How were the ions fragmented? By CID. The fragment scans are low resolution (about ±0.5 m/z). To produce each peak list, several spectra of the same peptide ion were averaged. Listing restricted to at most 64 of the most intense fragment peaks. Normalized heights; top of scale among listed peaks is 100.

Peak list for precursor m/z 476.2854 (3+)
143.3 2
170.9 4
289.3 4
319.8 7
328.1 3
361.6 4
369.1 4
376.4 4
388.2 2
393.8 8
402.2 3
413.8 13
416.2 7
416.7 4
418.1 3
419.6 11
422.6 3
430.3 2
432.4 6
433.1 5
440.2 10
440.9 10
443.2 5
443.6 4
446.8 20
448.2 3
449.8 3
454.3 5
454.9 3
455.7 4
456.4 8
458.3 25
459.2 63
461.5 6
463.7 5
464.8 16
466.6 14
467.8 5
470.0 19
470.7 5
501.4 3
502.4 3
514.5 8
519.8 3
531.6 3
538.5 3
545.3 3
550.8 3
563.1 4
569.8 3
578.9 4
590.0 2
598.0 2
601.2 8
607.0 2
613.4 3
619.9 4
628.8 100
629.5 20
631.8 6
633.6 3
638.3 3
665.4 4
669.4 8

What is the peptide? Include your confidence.
#1 AVTQYLLHLLQK	0.99

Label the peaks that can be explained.
388.2: y3+; 501.4: y4+; 638.3: y5+; 628.8: y10++; 419.6: y10+++; 669.4: y11-H2O++

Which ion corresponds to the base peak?
The peak at m/z 628.8 belongs to y10++, i.e. the last 10 residues (TQYLLHLLQK), charge 2+.

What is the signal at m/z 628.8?
m/z 628.8 is due to y10++, that is, the last 10 residues (TQYLLHLLQK), charge 2+.

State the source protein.
Histone deacetylase clr3 (clr3, P56523), residues 670 to 681.